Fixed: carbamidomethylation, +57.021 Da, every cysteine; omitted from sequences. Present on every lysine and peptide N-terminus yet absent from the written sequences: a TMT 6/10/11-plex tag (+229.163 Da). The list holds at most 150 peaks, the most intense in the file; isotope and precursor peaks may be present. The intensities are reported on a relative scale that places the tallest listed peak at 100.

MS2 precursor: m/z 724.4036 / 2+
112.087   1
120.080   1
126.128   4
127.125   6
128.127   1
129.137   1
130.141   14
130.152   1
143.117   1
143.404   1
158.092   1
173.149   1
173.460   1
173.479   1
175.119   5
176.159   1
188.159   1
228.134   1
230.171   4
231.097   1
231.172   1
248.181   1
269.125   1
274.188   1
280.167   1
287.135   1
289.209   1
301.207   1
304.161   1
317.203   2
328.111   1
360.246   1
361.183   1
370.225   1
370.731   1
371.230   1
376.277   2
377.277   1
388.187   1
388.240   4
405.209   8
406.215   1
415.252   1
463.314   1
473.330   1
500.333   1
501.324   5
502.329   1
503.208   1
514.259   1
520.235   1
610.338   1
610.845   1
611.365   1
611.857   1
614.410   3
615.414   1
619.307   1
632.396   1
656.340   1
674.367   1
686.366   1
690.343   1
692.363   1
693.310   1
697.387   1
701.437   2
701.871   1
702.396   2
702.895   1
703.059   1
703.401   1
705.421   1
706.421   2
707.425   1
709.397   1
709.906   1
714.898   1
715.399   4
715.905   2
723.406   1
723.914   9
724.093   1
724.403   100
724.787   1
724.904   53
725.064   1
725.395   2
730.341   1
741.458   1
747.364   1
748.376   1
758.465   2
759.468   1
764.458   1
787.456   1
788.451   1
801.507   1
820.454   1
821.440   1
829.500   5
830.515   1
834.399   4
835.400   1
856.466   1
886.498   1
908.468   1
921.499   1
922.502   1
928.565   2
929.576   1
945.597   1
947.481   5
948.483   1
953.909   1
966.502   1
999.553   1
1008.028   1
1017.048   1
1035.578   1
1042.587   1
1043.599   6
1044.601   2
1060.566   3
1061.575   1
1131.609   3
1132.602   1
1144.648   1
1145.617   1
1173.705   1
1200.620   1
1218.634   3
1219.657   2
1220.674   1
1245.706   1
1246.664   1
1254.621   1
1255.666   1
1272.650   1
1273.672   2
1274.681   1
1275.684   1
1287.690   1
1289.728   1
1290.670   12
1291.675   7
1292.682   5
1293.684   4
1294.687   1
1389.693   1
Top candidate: SAILSGAVDTER (99%)
Calculated mass: 1446.7881 Da; Precursor error: +3.1 ppm; Matched intensity: 76%; Cleavages seen: 11 of 11; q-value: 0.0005; Protein: RRM domain-containing protein (CHLRE_16g659150v5, A0A2K3CTF1); Measured neutral mass: 1446.793 Da; Order taken from the database: none
Annotation: 175.12 (y(1)+ +R); 304.16 (y(2)+ +E); 405.21 (y(3)+ +T); 520.24 (y(4)+ +D); 619.31 (y(5)+ +V); 690.34 (y(6)+ +A); 747.36 (y(7)+ +G); 834.40 (y(8)+ +S); 947.48 (y(9)+ +L); 1060.57 (y(10)+ +I); 1131.61 (y(11)+ +A); 317.20 (b(1)+ +S); 388.24 (b(2)+ +A); 501.32 (b(3)+ +I); 614.41 (b(4)+ +L); 701.44 (b(5)+ +S); 758.47 (b(6)+ +G); 829.50 (b(7)+ +A); 928.57 (b(8)+ +V); 1043.60 (b(9)+ +D); 1144.65 (b(10)+ +T); 1273.67 (b(11)+ +E); 158.09 (y(1)-NH3+); 287.14 (y(2)-NH3+); 388.19 (y(3)-NH3+); 503.21 (y(4)-NH3+); 730.34 (y(7)-NH3+); 370.23 (b(2)-H2O+); 1255.67 (b(11)-H2O+); 289.21 (a(1)+); 360.25 (a(2)+); 473.33 (a(3)+); 801.51 (a(7)+); 715.40 (parent-H2O++); 724.40 (parent++); 228.13 (internal GAV); 231.10 (internal TE); 371.23 (internal ILSG); 112.09 (imm(R-NH3)); 230.17 (cleaved tag); 126.13 (tag reporter); 127.13 (tag reporter); 128.13 (tag reporter); 129.14 (tag reporter); 130.14 (tag reporter); 231.17 (cleaved tag isotope); 406.22 (y(3)+ isotope); 502.33 (b(3)+ isotope); 615.41 (b(4)+ isotope); 715.91 (parent-H2O++ isotope); 724.90 (parent++ isotope); 759.47 (b(6)+ isotope); 835.40 (y(8)+ isotope); 929.58 (b(8)+ isotope); 948.48 (y(9)+ isotope); 1044.60 (b(9)+ isotope); 1061.58 (y(10)+ isotope); 1132.60 (y(11)+ isotope); 1274.68 (b(11)+ isotope); 1275.68 (b(11)+ 2nd isotope)

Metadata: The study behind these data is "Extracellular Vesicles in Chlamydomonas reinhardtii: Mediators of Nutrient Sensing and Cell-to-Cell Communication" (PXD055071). The origin of the sample is Chlamydomonas reinhardtii. Sample details: material: extracellular vesicles from culture medium. Peptides were generated by digestion with trypsin. For these measurements the instrument was Orbitrap Fusion and fragmentation was done by HCD.